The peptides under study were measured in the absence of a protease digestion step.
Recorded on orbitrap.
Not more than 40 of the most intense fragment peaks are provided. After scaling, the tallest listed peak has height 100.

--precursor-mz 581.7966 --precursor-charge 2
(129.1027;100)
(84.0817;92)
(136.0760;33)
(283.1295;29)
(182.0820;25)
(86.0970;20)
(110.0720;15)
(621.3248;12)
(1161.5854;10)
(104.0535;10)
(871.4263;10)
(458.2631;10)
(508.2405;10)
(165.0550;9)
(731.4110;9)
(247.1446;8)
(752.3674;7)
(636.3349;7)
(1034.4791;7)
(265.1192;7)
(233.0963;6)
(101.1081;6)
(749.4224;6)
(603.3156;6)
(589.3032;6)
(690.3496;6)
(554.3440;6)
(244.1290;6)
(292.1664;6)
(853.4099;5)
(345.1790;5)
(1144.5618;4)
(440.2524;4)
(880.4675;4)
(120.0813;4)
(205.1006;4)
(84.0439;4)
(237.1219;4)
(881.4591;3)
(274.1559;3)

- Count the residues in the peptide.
  9 residues in total.

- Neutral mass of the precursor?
  Applying (m/z − 1.00728) × 2 yields 1161.579 Da.

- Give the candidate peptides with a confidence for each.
  KYTDKIMTY, probability 0.99

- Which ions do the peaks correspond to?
  84.08 immonium K-NH3
86.10 immonium L/I
101.11 a(1)
104.05 immonium M
136.08 immonium Y
182.08 y(1)
265.12 y(2)-H2O
274.16 b(2)-H2O
283.13 y(2)
292.17 b(2)
345.18 internal-TDK
458.26 internal-TDKI
508.24 b(4)
636.33 b(5)
731.41 b(6)-H2O
749.42 b(6)
752.37 y(6)-H2O
853.41 y(7)-H2O
871.43 y(7)
880.47 b(7)
1034.48 y(8)

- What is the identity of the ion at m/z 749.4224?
  The peak at m/z 749.4224 belongs to b(6), i.e. the first 6 residues (KYTDKI), charge 1+.

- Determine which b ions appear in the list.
  b2, b4, b5, b6 and b7.

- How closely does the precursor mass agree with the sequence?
  With a calculated m/z of 581.7943, the error comes to +4.0 ppm.

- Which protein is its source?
  Cytosolic purine 5'-nucleotidase (NT5C2, P49902), residues 254 to 262.